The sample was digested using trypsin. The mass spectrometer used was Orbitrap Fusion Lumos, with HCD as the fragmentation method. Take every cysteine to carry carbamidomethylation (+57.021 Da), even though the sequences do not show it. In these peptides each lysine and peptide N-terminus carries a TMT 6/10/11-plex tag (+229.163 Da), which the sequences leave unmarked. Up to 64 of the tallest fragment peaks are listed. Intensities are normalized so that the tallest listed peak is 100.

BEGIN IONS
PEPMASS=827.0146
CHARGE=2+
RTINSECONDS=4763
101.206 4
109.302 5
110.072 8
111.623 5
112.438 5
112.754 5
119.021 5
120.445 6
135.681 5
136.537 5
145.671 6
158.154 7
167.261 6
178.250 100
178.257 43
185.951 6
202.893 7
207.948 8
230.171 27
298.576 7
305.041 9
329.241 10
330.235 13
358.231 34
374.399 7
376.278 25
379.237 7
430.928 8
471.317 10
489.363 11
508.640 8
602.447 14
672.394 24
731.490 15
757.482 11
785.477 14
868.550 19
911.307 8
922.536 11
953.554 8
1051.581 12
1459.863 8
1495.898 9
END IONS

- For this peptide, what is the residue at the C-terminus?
  Lysine, i.e. K.

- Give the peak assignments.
  - y1+, 376.278
- y2+, 489.363
- y3+, 602.447
- y4+, 731.490
- y5+, 868.550
- b1+, 358.231
- b2+, 471.317
- b4+, 672.394
- b5+, 785.477
- b6+, 922.536
- b7+, 1051.581
- a1+, 330.235
- a5+, 757.482
- immonium H, 110.072
- intact tag, 230.171

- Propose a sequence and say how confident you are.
  QISNIHEIIK
Posterior probability: 99%
Other candidates: nothing close

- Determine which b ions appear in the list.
  b1, b2, b4, b5, b6 and b7.

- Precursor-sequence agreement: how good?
  Since the calculated m/z is 827.0086, the error works out to +7.2 ppm.

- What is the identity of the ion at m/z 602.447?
  Identity of m/z 602.447: y3+ - the last 3 residues (IIK), charge 1+.